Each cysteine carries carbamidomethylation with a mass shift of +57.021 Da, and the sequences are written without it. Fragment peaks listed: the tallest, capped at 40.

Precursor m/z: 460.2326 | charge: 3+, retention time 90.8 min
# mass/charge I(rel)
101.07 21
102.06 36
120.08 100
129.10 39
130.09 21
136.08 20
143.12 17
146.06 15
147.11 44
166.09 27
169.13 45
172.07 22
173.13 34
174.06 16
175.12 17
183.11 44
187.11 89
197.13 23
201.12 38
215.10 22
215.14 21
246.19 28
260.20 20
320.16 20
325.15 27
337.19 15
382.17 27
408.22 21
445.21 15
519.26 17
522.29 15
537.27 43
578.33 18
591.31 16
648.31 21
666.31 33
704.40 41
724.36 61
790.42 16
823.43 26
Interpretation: EVNGLSLEEAW[Trp->Kynurenin]K
Assignment confidence: weak
Marked peaks: {"y(1)": 147.11, "y(2)": 337.19, "y(3)": 408.22, "y(4)": 537.27, "y(5)": 666.31, "y(1)-H2O": 129.10, "y(1)-NH3": 130.09, "y(2)-NH3": 320.16, "y(4)-H2O": 519.26, "b(3)-H2O": 325.15, "b(4)-H2O": 382.17, "a(1)": 102.06, "a(2)": 201.12}

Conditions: The protease used was trypsin. Note that fragmentation was by HCD.